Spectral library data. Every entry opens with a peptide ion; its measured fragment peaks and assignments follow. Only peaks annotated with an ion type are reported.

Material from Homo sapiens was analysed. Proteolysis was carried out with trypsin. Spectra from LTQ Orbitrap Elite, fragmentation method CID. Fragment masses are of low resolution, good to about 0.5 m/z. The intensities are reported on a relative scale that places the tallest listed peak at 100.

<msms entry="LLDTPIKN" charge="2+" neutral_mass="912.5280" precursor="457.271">
<mz>133.0 199.1 227.1 261.1 342.2 374.2 375.3 443.2 444.3 448.5 471.3 472.3 540.3 572.4 573.4 635.5 636.5 653.4 654.5 670.4 671.4 687.4 688.4 781.5 782.5 800.5</mz>
<intensity>3 28 33 10 12 7 2 21 6 86 29 6 2 19 5 3 2 15 3 13 3 100 34 24 10 3</intensity>
<annotation>"y1" "a2" "b2" "y2" "b3" "y3" "y3 isotope" "b4" "b4 isotope" "parent-H2O(2+)" "y4" "y4 isotope" "b5" "y5" "y5 isotope" "b6-H2O" "b6-H2O isotope" "b6" "b6 isotope" "y6-NH3" "y6-NH3 isotope" "y6" "y6 isotope" "b7" "b7 isotope" "y7"</annotation>
</msms>
Posterior probability: 99%

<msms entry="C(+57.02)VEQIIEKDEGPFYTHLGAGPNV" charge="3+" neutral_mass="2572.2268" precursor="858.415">
<mz>329.1 386.2 613.3 627.5 630.3 637.0 651.4 665.5 743.4 749.4 764.3 773.5 819.7 842.7 905.7 915.8 972.8 974.4 1028.5 1029.5 1030.8 1059.3 1094.7 1123.2 1157.9 1244.4 1272.6 1301.6 1302.5</mz>
<intensity>13 11 7 11 12 40 9 28 7 6 14 22 43 7 13 6 26 7 20 15 24 30 100 48 18 14 7 18 15</intensity>
<annotation>"y3" "y4" "b5-NH3" "y7" "b5" "y12(2+)" "b11(2+)" "y13(2+)" "b6" "b20(3+)" "y8" "b13(2+)" "b22(3+)" "y16-H2O(2+)" "b15(2+)" "y17(2+)" "y18(2+)" "b16(2+)" "y10" "y10 isotope" "b17(2+)" "b18(2+)" "b19(2+)" "b20(2+)" "y21(2+)" "b10" "y12" "b11" "b11 isotope"</annotation>
</msms>
Posterior probability: 99%

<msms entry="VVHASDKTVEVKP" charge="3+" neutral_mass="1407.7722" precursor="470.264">
<mz>327.8 336.3 343.3 404.4 407.2 419.6 454.2 458.3 460.4 534.0 537.4 571.2 583.5 606.0 609.3 647.6 655.7 672.5 737.5 738.5 1165.7</mz>
<intensity>10 15 6 100 4 10 10 15 65 11 21 11 16 60 5 35 6 4 16 6 6</intensity>
<annotation>"y6-H2O(2+)" "b3" "y3" "y11(3+)" "b4" "b8(2+)" "y4-H2O" "y8(2+)" "b9-H2O(2+)" "b10(2+)" "y10(2+)" "y5" "b11(2+)" "y11(2+)" "b6" "b12(2+)" "y12(2+)" "y6" "b7" "b7 isotope" "b11"</annotation>
</msms>
Posterior probability: 99%

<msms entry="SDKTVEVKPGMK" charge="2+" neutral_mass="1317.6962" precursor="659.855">
<mz>313.1 331.2 414.2 432.3 495.1 513.3 531.4 532.3 542.4 550.1 559.0 560.3 561.4 587.1 651.1 741.5 759.5 760.4 770.5 788.5 789.5 887.6 888.6 970.6 988.7 989.6 1172.7</mz>
<intensity>11 11 21 100 11 22 21 6 5 26 97 49 14 10 83 10 36 14 16 70 29 92 39 15 61 28 5</intensity>
<annotation>"b3-H2O" "b3" "b4-H2O or y4-H2O" "y4 or b4" "y9(2+)" "b5-H2O" "b5" "b5 isotope" "y5-H2O" "y10-H2O(2+)" "y10(2+)" "y5" "y5 isotope" "b11(2+)" "parent-H2O(2+)" "b7-H2O" "b7" "b7 isotope" "y7-H2O" "y7" "y7 isotope" "y8" "y8 isotope" "y9-H2O" "y9" "y9 isotope" "b11"</annotation>
</msms>
Posterior probability: 99%

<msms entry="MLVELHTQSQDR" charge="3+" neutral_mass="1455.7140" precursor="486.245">
<mz>217.1 245.1 436.4 548.5 557.5 584.5 607.0 663.6</mz>
<intensity>11 8 2 2 9 3 100 26</intensity>
<annotation>"a2" "b2" "y7(2+)" "y9-H2O(2+)" "y9(2+)" "b10(2+)" "y10(2+)" "y11(2+)"</annotation>
</msms>
Posterior probability: 99%